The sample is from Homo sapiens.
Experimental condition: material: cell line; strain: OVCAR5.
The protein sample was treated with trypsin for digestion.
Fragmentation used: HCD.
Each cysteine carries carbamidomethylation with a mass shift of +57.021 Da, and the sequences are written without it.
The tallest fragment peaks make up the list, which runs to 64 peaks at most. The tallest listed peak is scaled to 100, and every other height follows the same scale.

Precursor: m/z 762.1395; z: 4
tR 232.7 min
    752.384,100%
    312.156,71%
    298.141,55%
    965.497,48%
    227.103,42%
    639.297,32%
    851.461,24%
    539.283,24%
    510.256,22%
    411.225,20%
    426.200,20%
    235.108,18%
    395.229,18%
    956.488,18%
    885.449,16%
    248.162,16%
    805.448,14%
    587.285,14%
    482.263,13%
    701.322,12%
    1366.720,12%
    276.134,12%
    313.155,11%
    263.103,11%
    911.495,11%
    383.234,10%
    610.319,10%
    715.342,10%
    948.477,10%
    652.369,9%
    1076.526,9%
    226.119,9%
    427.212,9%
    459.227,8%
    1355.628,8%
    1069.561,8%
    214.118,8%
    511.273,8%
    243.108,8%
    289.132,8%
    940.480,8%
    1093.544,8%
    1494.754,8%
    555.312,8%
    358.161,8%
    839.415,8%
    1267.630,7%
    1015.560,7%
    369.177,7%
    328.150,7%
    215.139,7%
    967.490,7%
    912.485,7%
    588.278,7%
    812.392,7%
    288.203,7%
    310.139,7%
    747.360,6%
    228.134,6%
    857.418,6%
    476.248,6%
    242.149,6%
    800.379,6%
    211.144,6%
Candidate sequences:
1) GAPEAIAGLCKPETVPVDFQNVLEDFTK | 0.99
Mods: only the fixed ones | Formula: C136H213N33O44S | Monoisotopic mass: 3044.5165 Da | Mass error: +4.1 ppm | Intensity explained: 62% | Cleavages seen: 14 of 27 | Measured neutral mass: 3044.529 Da
Fragment assignments: {"y2": 248.16, "y3": 395.23, "y4": 510.26, "y5": 639.30, "y6": 752.38, "y7": 851.46, "y8": 965.50, "y9": 1093.54, "y11": 1355.63, "b3": 226.12, "b5": 426.20, "b6": 539.28, "b7": 610.32, "b15": 1494.75, "y8-NH3": 948.48, "y9-NH3": 1076.53, "internal IAG": 242.15, "internal APE": 298.14, "internal PET-H2O": 310.14, "internal PVD": 312.16, "internal PET": 328.15, "internal LED": 358.16, "internal APEA": 369.18, "internal PEAI": 411.23, "internal PVDF": 459.23, "internal PEAIA": 482.26, "internal PVDFQ": 587.29, "internal PVDFQN": 701.32}